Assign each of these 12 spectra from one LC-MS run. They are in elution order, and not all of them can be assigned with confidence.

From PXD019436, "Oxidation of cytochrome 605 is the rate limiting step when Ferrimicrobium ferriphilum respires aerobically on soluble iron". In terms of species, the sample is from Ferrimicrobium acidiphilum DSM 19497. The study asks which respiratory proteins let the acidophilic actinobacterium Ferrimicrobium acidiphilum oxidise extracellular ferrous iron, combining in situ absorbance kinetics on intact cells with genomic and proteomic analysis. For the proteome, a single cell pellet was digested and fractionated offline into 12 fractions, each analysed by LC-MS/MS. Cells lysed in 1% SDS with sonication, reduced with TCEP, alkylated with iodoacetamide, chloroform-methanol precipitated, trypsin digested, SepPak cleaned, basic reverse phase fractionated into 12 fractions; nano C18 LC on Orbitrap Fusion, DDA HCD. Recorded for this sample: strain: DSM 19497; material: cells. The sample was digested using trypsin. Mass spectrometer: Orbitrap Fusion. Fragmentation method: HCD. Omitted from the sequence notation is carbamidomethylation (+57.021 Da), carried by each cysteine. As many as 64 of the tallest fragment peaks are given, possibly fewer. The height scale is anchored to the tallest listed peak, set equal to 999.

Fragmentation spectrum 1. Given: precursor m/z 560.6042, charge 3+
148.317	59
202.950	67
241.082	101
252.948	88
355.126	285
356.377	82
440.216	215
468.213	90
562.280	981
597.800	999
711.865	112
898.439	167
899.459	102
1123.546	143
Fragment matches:
898.439	y(8)
1123.546	y(10) +PQ
562.280	y(10) 2+
597.800	y(11) 2+ +A
241.082	b(2)-H2O
355.126	b(3)-H2O
468.213	b(4)-H2O
Putative IDs:
  EENIAPQAAHEEVSR | tentative

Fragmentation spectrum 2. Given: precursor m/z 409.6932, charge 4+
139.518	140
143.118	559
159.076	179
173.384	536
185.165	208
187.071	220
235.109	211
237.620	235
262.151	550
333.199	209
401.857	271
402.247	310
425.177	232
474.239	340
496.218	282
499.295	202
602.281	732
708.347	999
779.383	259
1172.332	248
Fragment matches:
262.151	y(2) +SR
237.620	y(4) 2+ +PD
708.347	y(6) +PH
779.383	y(7) +A
602.281	y(11) 2+
401.857	y(11) 3+
235.109	a(2)
159.076	int DA-CO
187.071	int DA
425.177	int ATDH
Putative IDs:
  FDAVATDHAPHPDSR | good
Modified residues: none; Theoretical neutral mass: 1634.7437 Da; Bond coverage: 5 of 14

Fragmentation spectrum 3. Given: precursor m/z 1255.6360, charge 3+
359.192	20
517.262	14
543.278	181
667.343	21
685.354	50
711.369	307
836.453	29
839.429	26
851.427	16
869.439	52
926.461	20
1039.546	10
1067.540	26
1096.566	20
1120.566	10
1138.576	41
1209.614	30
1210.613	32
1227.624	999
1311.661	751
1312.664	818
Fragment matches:
869.439	y(7)
1227.624	y(24) 2+
1096.566	b(21) 2+
851.427	y(7)-H2O
Putative IDs:
  PIREAHTSWSGSLEQGVGTVVLTSSGIGSYEVSFPK via the M+2 peak | tentative

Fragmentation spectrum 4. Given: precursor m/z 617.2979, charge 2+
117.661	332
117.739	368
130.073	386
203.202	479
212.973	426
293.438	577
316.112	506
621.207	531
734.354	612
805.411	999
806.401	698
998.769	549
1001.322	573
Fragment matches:
734.354	y(7)
805.411	y(8) +A
316.112	b(3) +DAE
Putative IDs:
  DAEIACGGTLAR | fair

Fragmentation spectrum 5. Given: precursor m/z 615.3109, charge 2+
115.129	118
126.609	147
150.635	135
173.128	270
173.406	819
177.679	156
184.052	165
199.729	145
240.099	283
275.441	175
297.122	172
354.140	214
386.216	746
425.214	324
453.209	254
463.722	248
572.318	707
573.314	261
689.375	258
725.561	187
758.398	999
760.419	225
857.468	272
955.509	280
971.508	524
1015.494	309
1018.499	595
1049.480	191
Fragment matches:
386.216	y(3) +PNR
572.318	y(5) +SV
758.398	y(6) +W
857.468	y(7) +V
971.508	y(9) +GG
240.099	b(2)-H2O
297.122	b(3)-H2O
354.140	b(4)-H2O
453.209	b(5)-H2O
Putative IDs:
  EQGGVWSVPNR via the M+1 peak | firm
Modified residues: none; Theoretical neutral mass: 1227.5996 Da; Bond coverage: 5 of 10

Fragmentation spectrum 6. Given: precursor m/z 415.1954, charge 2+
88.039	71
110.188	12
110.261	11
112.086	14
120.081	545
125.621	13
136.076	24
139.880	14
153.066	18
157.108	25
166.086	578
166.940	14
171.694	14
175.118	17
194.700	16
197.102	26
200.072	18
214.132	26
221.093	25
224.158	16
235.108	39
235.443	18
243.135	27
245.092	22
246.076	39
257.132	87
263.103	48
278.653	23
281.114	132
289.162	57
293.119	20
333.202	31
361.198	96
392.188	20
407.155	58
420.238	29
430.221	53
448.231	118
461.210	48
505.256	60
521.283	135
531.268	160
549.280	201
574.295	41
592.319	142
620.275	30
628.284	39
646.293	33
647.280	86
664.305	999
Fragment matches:
166.086	y(1) +F
281.114	y(2) +D
214.132	b(2) +RG
361.198	b(3) +F
448.231	b(4) +S
549.280	b(5) +T
664.305	b(6) +D
263.103	y(2)-H2O
197.102	b(2)-NH3
430.221	b(4)-H2O
531.268	b(5)-H2O
646.293	b(6)-H2O
647.280	b(6)-NH3
333.202	a(3)
420.238	a(4)
521.283	a(5)
235.108	int FS
88.039	imm(D)
112.086	imm(R-NH3)
120.081	imm(F)
Putative IDs:
  RGFSTDF | firm
Modified residues: none; Theoretical neutral mass: 828.3766 Da; Bond coverage: 5 of 6

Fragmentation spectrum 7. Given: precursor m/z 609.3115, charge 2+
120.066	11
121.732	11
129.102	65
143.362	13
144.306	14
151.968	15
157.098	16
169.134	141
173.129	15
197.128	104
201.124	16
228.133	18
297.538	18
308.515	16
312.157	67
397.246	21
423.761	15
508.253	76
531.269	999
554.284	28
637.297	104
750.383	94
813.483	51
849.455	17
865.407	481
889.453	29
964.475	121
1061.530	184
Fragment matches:
508.253	y(4)
637.297	y(5) +E
750.383	y(6) +L
865.407	y(7) +D
964.475	y(8) +V
1061.530	y(9) +P
531.269	y(9) 2+
157.098	b(2) +GV
129.102	a(2)
169.134	int VP-CO
197.128	int VP
312.157	int PVD
554.284	int PVDLE
Putative IDs:
  GVPVDLEGFQ(+0.98)R | good
Modified residues: deamidation on Q10; Theoretical neutral mass: 1216.6088 Da; Bond coverage: 6 of 10

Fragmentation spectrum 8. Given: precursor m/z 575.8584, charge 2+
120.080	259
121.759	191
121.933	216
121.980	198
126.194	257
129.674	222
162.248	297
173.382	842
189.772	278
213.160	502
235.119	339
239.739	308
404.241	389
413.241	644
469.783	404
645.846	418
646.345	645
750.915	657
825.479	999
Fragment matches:
825.479	y(7)
413.241	y(7) 2+
469.783	y(8) 2+ +L
213.160	b(2) +VI
120.080	imm(F)
Putative IDs:
  VILPHGVLFR | tentative

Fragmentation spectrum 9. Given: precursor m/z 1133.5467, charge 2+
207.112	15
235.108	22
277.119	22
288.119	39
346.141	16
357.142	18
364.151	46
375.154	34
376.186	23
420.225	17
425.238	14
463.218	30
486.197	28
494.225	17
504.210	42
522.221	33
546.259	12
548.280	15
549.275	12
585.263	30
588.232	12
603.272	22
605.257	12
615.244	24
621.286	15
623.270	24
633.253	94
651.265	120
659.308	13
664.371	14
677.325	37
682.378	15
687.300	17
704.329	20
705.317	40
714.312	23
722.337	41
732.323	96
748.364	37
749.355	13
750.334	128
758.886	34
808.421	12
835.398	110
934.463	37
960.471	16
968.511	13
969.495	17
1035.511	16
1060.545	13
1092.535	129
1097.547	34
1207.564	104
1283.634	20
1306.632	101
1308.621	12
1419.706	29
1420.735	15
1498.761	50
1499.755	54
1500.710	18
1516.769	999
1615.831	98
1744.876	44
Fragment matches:
420.225	y(3) +WSK
548.280	y(4) +Q
677.325	y(5) +Q(+0.98)
748.364	y(6) +A
835.398	y(7) +S
934.463	y(8) +V
1035.511	y(9) +T
1092.535	y(10) +G
1207.564	y(11) +D
1306.632	y(12) +V
1419.706	y(13) +I
1516.769	y(14) +P
758.886	y(14) 2+
1615.831	y(15) +V
808.421	y(15) 2+
1744.876	y(16) +E
288.119	b(3) +TGE
375.154	b(4) +S
522.221	b(5) +F
651.265	b(6) +E
750.334	b(7) +V
960.471	b(9) +PI
659.308	y(5)-H2O
1498.761	y(14)-H2O
1499.755	y(14)-NH3
357.142	b(4)-H2O
504.210	b(5)-H2O
633.253	b(6)-H2O
732.323	b(7)-H2O
1500.710	b(15)-H2O
494.225	a(5)
623.270	a(6)
722.337	a(7)
207.112	int SF-CO
235.108	int SF
277.119	int FE
346.141	int ESF-H2O
364.151	int ESF
376.186	int FEV
425.238	int PIVD
463.218	int SFEV
Putative IDs:
  TGESFEVPIVDGTVSAQ(+0.98)QWSK | fair
  TGESFEVPIVDGTVSAQQ(+0.98)WSK | speculative
The site of the modification is ambiguous.

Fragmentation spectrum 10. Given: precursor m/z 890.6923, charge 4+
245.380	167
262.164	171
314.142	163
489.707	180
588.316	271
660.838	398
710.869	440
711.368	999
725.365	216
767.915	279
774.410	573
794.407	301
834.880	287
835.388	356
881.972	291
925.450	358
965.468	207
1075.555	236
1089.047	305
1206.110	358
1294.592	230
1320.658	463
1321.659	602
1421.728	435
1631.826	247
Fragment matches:
588.316	y(5)
774.410	y(7) +SV
1320.658	y(12)
660.838	y(12) 2+
1421.728	y(13) +T
711.368	y(13) 2+
1631.826	y(15) +PL
725.365	b(7)
925.450	b(9) +AE
1294.592	b(14)
834.880	b(17) 2+ +PNY
835.388	b(17) 2+ isotope
1321.659	y(12) isotope
Putative IDs:
  KGGTAYFAEGPGASPNYIFPLTPSTNFSVDNLAR | good
Modified residues: none; Theoretical neutral mass: 3558.7419 Da; Bond coverage: 9 of 33

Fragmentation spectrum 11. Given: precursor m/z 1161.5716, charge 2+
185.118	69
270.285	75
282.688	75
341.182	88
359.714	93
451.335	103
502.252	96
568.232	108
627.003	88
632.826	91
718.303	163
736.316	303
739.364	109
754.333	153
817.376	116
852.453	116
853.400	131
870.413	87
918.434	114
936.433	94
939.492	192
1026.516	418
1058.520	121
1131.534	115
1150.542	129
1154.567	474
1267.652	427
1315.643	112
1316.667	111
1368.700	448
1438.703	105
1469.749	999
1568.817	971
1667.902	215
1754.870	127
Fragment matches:
739.364	y(6)
852.453	y(7) +L
939.492	y(8) +S
1026.516	y(9) +S
1154.567	y(10) +Q
1267.652	y(11) +L
1368.700	y(12) +T
1469.749	y(13) +T
1568.817	y(14) +V
1667.902	y(15) +V
568.232	b(5)
754.333	b(7) +SV
853.400	b(8) +V
736.316	b(7)-H2O
936.433	b(9)-H2O
1150.542	b(11)-H2O
Putative IDs:
  SYTTDSVVTTLQSSLQ(+0.98)QTAYK | tentative
  SYTTDSVVTTLQSSLQQ(+0.98)TAYK | tentative
The site of the modification is ambiguous.

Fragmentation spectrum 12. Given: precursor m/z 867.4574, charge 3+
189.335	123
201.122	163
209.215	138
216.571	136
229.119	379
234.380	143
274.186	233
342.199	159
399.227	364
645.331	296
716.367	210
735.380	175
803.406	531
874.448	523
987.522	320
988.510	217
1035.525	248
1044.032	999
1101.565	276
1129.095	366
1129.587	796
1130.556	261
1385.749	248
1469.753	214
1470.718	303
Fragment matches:
274.186	y(2) +VR
645.331	y(6)
716.367	y(7) +A
803.406	y(8) +S
874.448	y(9) +A
987.522	y(10) +I
1469.753	y(15)
735.380	y(15) 2+
1044.032	y(21) 2+
1129.095	y(23) 2+ +GI
229.119	b(2) +DL
342.199	b(3) +L
399.227	b(4) +G
1035.525	y(21)-NH3 2+
201.122	a(2)
1129.587	y(23) 2+ isotope
Putative IDs:
  DLLGIN(+0.98)GGIFKPQGEAIASAAANDVR via the M+2 peak | good
Modified residues: deamidation on N6; Theoretical neutral mass: 2597.3449 Da; Bond coverage: 11 of 25